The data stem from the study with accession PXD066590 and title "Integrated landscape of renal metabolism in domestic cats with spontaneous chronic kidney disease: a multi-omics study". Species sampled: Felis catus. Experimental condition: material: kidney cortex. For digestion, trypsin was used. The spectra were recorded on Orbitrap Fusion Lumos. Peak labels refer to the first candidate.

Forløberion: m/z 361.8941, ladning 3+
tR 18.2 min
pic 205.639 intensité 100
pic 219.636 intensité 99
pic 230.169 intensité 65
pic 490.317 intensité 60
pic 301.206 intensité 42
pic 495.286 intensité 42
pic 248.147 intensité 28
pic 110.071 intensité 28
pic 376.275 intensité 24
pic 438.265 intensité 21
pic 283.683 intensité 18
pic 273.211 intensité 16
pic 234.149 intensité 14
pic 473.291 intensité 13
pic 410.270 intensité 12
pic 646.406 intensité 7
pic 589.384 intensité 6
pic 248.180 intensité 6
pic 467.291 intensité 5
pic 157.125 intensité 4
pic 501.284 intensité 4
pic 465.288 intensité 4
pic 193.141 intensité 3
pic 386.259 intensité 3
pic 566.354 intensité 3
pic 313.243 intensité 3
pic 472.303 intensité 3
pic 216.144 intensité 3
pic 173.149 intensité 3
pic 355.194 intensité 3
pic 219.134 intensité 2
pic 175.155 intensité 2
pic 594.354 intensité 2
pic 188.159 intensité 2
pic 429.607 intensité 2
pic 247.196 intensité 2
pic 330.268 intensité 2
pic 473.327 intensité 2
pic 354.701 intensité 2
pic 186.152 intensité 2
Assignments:
376.275: y1
490.317: y3
589.384: y4
646.406: y5
216.144: y5+++
438.265: b2
219.636: b2++
495.286: b3
248.147: b3++
594.354: b4
354.701: b6++
472.303: y3-H2O
473.291: y3-NH3
410.270: a2
467.291: a3
566.354: a4
110.071: H immonium
230.169: cleaved tag
Peptide call: [+229.1629]-HAGVGGK[+229.1629]
ID confidence: 0.65
Also possible: [+229.1629]-HAGGVGK[+229.1629] - 0.05
The order of two neighbouring residues is in doubt.
Measured neutral mass: 1082.660 Da